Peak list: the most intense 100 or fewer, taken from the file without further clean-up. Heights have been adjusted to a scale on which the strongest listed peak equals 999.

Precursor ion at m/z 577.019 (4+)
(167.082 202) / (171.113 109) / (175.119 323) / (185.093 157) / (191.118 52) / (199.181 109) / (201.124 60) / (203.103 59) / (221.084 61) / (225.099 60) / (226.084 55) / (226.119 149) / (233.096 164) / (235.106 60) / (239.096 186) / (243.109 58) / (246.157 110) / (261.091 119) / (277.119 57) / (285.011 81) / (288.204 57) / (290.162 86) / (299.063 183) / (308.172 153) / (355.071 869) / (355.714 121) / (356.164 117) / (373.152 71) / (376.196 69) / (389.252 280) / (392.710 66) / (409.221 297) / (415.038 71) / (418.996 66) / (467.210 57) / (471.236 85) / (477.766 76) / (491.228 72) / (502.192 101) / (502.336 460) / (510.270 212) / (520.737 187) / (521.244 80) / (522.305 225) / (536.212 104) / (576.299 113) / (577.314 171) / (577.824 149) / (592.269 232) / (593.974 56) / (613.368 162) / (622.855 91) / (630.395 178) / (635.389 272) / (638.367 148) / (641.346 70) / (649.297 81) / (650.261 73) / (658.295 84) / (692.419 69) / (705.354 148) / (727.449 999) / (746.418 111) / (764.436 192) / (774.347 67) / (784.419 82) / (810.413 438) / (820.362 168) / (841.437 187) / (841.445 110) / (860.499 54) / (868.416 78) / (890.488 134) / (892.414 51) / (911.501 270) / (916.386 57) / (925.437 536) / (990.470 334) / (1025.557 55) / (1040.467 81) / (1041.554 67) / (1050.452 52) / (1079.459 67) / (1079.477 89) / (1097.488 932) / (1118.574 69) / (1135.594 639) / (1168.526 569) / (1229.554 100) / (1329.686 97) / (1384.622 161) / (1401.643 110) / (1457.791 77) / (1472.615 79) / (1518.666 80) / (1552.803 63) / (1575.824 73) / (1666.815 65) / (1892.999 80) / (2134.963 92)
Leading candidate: AVGLHYFSDFAGN(+0.98)DGDKTYAR - confident, 99%
PTMs: deamidation on N13
Chemical formula: C103H145N27O34
Theoretical neutral mass: 2304.0447 Da
Bond coverage: 13 of 20
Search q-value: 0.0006
Organism: Enterobacter cloacae
Order taken from the database: A1-V2, G3-Y6, F7-D9, G15-D16
Ions assigned: y10 at 1097.488, y11 at 1168.526, y8 at 925.437, y7 at 810.413, b9 at 990.470, y1 at 175.119, y3 at 409.221, y4 at 510.270, y9(2+) at 520.737, internal GLH at 308.172, y5 at 638.367, y2 at 246.157, b2 at 171.113, y19 at 2134.963, y10-H2O at 1079.477, internal GLHY at 471.236, y12(2+) at 658.295, y9 at 1040.467, y12-H2O(2+) at 649.297, b6 at 641.346

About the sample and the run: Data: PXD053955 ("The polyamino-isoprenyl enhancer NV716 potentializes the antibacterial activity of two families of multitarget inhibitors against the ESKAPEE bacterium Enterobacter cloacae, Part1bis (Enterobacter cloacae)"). Species sampled: Enterobacter cloacae. The sample: strain: ATCC 23355; material: cell lysate; extract: streptavidin enrichment of click-labelled proteins. The sample was digested using trypsin. Measurements were performed with Q Exactive Plus as the instrument. Multiply charged fragments may be listed at their singly charged m/z, since the data were charge-deconvoluted.